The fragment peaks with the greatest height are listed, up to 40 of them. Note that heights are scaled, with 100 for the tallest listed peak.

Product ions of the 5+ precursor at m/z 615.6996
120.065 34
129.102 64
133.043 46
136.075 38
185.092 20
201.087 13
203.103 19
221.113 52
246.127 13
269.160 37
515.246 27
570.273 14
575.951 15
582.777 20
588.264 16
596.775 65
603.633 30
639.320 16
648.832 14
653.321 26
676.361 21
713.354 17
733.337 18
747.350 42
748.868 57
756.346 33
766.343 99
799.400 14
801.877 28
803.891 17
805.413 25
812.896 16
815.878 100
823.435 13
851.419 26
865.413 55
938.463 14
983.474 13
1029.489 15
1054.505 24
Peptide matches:
1. KVDKNDEAEYIC[Carbamidomethyl]IAENKAGEQDATIHL (prob. 90%)
PTMs: carbamidomethylation on C12; Elemental formula: C130H208N36O48S; Explained intensity: 36%; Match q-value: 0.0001; From protein: Neural cell adhesion molecule 1 (NCAM1, P13591); Species: Homo sapiens; Precursor neutral mass: 3073.462 Da; Stretches of unproven order: K1-E9, N16-K17, G19-I25, H26-L27
Fragment annotation: 269.16 [y(2)]; 983.47 [y(9)]; 1054.51 [y(10)]; 648.83 [y(12)++]; 713.35 [y(13)++]; 748.87 [y(14)++]; 805.41 [y(15)++]; 1029.49 [b(9)]; 515.25 [b(9)++]; 596.78 [b(10)++]; 653.32 [b(11)++]; 733.34 [b(12)++]; 588.26 [b(10)-NH3++]; 133.04 [imm. C(cam)]; 136.08 [imm. Y]

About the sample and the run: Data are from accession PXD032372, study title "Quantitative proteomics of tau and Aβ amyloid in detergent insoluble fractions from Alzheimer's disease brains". Taxonomy: Homo sapiens. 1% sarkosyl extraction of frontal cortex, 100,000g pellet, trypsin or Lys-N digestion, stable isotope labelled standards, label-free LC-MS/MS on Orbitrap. Sample details: material: frontal cortex; clinical group: Alzheimer's disease. The peptides result from digestion with Lys-N. Recorded with HCD fragmentation (instrument: Orbitrap Eclipse).